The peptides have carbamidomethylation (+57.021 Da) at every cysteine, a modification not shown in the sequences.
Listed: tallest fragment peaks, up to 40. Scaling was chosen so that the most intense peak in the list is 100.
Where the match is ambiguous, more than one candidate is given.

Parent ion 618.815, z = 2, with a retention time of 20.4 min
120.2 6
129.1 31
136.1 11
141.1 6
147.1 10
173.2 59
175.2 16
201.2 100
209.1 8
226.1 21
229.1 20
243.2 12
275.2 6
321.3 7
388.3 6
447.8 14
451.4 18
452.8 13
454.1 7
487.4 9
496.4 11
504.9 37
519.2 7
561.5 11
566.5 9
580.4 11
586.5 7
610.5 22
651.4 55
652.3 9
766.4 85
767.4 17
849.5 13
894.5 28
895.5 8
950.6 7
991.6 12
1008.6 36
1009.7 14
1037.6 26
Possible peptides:
1. DINKDAELYR (0.99)
Molecular formula: C53H85N15O19; Calculated monoisotopic mass: 1235.6146 Da; Matched intensity: 64%; Bond coverage: 8 of 9; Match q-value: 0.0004; From protein: ATP-dependent RNA helicase DeaD (deaD, P57453); Residues: 470-479
Peak identities:
175.2 y1
451.4 y3
580.4 y4
651.4 y5
766.4 y6
894.5 y7
447.8 y7++
1008.6 y8
504.9 y8++
561.5 y9++
229.1 b2
586.5 b5
321.3 y2-NH3
991.6 y8-NH3
201.2 a2
136.1 immonium Y
652.3 y5 13C
767.4 y6 13C
895.5 y7 13C
1009.7 y8 13C

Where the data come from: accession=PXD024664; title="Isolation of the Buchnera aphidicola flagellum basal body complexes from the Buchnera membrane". The sample was taken from Buchnera aphidicola str. APS (Acyrthosiphon pisum). Conditions of this sample: strain: APS (symbiont of Acyrthosiphon pisum); material: Buchnera cells isolated from pea aphids; host: Acyrthosiphon pisum line LSR1, 4th instar. Protein digestion was performed with trypsin. Spectrometer: Orbitrap Fusion. Fragment m/z values are accurate only to about 0.5.